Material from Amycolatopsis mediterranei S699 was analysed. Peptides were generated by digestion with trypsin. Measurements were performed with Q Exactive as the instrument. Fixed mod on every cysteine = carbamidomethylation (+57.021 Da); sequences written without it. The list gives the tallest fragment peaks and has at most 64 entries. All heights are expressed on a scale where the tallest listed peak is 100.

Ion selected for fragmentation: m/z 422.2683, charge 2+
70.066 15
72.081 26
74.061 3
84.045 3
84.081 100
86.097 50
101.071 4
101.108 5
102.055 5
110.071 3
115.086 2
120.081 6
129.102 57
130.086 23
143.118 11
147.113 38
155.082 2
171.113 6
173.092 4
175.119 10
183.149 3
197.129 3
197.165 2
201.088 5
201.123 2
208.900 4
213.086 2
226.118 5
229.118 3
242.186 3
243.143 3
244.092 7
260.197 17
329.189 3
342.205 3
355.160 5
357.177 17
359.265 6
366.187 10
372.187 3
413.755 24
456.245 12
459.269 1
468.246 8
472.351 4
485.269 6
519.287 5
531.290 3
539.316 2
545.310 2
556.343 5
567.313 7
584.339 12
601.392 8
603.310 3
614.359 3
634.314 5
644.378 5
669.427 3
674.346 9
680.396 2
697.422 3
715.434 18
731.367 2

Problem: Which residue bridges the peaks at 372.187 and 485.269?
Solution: Between the peaks lies a gap of 113.082, matching leucine or isoleucine (L/I), for which the residue mass is 113.084.

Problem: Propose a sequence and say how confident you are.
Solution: KNELVLK (0.99)

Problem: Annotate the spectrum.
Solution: 72.08 is Imm-V, 84.05 is Imm-E-H2O, 84.08 is Imm-K-NH3, 86.10 is Imm-L/I, 101.11 is a1, 102.06 is Imm-E, 129.10 is y1-H2O, 130.09 is y1-NH3, 147.11 is y1, 226.12 is b2-NH3, 242.19 is y2-H2O, 243.14 is b2, 244.09 is int(NE), 260.20 is y2, 342.21 is int(ELV), 355.16 is b3-NH3, 357.18 is int(NEL), 359.27 is y3, 372.19 is b3, 413.76 is precursor-NH3(2+), 456.25 is int(NELV), 468.25 is b4-NH3, 472.35 is y4, 485.27 is b4, 556.34 is a5, 567.31 is b5-NH3, 584.34 is b5, 601.39 is y5, 669.43 is a6, 680.40 is b6-NH3, 697.42 is b6, 715.43 is y6